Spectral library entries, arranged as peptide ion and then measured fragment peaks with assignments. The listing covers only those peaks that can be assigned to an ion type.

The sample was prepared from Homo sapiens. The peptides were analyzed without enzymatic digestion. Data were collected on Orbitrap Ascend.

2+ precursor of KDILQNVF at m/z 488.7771
120.081 (999) <immonium F>
166.087 (382) <y(1)>
226.118 (122) <b(2)-H2O>
244.129 (150) <b(2)>
357.213 (315) <b(3)>
470.297 (244) <b(4)>
598.357 (270) <b(5)>
695.367 (389) <b(6)-NH3>
712.399 (870) <b(6)>
783.470 (143) <a(7)>
811.466 (408) <b(7)>
Confidence in the match: 0.99